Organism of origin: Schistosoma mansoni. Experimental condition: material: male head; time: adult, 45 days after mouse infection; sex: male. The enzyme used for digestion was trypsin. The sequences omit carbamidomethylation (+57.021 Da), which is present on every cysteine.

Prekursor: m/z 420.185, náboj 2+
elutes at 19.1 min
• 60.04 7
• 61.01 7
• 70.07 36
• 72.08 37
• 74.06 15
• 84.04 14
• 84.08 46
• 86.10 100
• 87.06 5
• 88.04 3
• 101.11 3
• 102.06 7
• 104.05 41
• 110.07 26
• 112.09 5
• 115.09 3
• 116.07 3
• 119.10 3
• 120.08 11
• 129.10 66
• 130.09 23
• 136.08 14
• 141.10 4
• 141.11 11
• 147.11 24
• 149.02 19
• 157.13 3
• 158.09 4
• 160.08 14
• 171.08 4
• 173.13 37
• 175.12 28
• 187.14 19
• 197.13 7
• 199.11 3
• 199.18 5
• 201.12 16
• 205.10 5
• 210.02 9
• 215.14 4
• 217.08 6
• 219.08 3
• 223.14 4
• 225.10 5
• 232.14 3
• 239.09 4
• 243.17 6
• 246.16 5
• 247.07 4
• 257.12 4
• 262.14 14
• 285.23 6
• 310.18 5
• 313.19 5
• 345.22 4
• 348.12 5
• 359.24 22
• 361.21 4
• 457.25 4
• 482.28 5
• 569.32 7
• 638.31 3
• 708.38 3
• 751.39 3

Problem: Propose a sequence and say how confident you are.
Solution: MTDMVDK
Conf.: high, 95%

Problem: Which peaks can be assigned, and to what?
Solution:
imm(V): 72.08
imm(T): 74.06
imm(K-NH3): 84.08
imm(D): 88.04
imm(K): 101.11
imm(M): 104.05
y1-H2O: 129.10
y1-NH3: 130.09
y1: 147.11
a2: 205.10
y2: 262.14
b3: 348.12
y3: 361.21

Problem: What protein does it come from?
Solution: Hexokinase (Q26609), residues 413 to 419.

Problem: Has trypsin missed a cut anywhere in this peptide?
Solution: No missed cleavages.